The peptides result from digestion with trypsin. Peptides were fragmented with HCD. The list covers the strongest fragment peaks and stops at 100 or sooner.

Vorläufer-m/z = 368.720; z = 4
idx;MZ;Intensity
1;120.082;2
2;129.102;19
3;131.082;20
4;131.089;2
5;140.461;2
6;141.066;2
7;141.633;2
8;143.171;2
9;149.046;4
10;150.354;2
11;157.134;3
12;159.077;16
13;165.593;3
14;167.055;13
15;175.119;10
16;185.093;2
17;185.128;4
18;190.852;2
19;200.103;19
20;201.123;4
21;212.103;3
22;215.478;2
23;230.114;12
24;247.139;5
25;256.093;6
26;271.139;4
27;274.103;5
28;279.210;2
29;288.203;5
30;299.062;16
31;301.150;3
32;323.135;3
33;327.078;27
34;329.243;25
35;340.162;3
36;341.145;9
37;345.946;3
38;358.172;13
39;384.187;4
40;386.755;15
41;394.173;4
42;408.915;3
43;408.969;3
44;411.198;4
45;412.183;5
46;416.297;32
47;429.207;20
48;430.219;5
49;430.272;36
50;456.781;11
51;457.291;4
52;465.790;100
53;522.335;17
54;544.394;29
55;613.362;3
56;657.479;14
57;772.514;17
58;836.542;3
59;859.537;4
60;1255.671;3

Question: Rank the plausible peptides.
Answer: SAAQALASDLKKLR
Confidence: 0.99

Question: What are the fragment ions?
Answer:
131.08	a2
141.07	b2-H2O
157.13	internal AL-CO
159.08	b2
175.12	y1
185.13	internal AL
200.10	internal AQ
212.10	b3-H2O
230.11	b3
256.09	internal ASD-H2O
271.14	internal AAQ
274.10	internal ASD
288.20	y2
329.24	y5++
340.16	b4-H2O
341.15	b4-NH3
358.17	b4
386.76	y6++
411.20	b5-H2O
412.18	b5-NH3
416.30	y3
429.21	b5
430.27	y7++
456.78	y8-H2O++
465.79	y8++
522.34	y9++
544.39	y4
613.36	y11-NH3++
657.48	y5
859.54	y7

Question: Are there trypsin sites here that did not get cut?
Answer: 2 missed: after K11 and K12.